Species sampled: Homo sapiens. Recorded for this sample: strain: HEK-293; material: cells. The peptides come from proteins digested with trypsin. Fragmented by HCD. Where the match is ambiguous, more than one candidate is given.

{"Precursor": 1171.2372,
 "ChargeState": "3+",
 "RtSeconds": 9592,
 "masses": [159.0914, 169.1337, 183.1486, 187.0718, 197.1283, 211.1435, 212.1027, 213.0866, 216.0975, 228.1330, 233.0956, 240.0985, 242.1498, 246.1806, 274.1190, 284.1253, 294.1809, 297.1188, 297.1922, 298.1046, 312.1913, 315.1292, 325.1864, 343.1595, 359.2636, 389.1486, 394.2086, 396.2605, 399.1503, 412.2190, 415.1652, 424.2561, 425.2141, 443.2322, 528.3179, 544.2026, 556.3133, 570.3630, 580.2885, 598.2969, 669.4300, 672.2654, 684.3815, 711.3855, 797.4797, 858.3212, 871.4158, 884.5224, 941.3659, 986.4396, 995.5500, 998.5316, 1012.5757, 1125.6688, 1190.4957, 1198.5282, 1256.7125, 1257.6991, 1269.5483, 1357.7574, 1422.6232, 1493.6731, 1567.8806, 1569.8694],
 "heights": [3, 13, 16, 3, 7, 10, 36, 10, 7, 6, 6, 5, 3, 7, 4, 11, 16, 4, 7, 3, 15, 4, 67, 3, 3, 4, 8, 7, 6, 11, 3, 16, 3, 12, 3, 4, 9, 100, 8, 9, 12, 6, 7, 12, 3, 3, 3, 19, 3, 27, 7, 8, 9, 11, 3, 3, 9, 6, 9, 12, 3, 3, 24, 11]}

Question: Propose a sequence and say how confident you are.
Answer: PVQSWLC[Carbamidomethyl]DPDAMEQGETPLTMLQSQVPNIVK (99%)

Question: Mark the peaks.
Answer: immonium W = 159.0914, a2 = 169.1337, PL-CO internal = 183.1486, DA internal = 187.0718, b2 = 197.1283, PL internal = 211.1435, PN internal = 212.1027, DP internal = 213.0866, QS internal = 216.0975, VQ internal = 228.1330, TM internal = 233.0956, LQ internal = 242.1498, y2 = 246.1806, SW internal = 274.1190, PDA internal = 284.1253, TPL-H2O internal = 294.1809, EQG-H2O internal = 297.1188, a3 = 297.1922, TPL internal = 312.1913, EQG internal = 315.1292, b3 = 325.1864, y3 = 359.2636, LC[Carbamidomethyl]D internal = 389.1486, b4-H2O = 394.2086, DPDA internal = 399.1503, b4 = 412.2190, PDAM internal = 415.1652, VPNI internal = 424.2561, PLTM internal = 443.2322, PLTML internal = 556.3133, y5 = 570.3630, b5-H2O = 580.2885, b5 = 598.2969, y6 = 669.4300, PDAMEQ internal = 672.2654, b6 = 711.3855, y7 = 797.4797, b7 = 871.4158, y8 = 884.5224, b8 = 986.4396, y9-NH3 = 995.5500, y9 = 1012.5757, y10 = 1125.6688, b10 = 1198.5282, y11 = 1256.7125, b11 = 1269.5483, y12 = 1357.7574, y14 = 1567.8806

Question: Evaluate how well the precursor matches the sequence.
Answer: Error in ppm: +1.8 (calculated m/z 1171.2350).

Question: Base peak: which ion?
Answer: The ion observed at m/z 570.3630 is y5. It represents the last 5 residues (PNIVK), charge 1+.

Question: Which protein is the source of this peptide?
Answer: Cullin-associated NEDD8-dissociated protein 1 (CAND1, Q86VP6), residues 407 to 437.